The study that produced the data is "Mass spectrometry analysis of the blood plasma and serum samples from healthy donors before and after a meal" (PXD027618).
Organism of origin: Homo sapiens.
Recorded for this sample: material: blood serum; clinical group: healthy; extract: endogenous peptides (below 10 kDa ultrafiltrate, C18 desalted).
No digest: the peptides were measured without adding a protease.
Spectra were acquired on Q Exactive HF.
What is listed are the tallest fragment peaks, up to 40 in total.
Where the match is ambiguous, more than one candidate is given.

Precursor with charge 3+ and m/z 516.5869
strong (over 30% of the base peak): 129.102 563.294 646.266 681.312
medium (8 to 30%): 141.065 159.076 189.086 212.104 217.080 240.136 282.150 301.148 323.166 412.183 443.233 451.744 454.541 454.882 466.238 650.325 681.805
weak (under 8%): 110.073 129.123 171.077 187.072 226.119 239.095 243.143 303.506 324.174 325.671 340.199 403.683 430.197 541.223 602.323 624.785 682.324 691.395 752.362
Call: SEEKGDPNKPSGFR
Estimated confidence: 0.90
PTMs: none | Matched intensity: 47% | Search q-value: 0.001 | From protein: PDZ and LIM domain protein 1 (PDLIM1, O00151) | Protein positions: 225-238 | Measured neutral mass: 1546.739 Da
Identified fragments: 563.294 = y5 | 646.266 = b6 | 451.744 = y8++ | 217.080 = b2 | 189.086 = a2 | 282.150 = y5++ | 212.104 = internal-PN | 301.148 = internal-KGD | 466.238 = y4 | 443.233 = y8-NH3++ | 691.395 = y6 | 340.199 = internal-PNK | 243.143 = internal-NK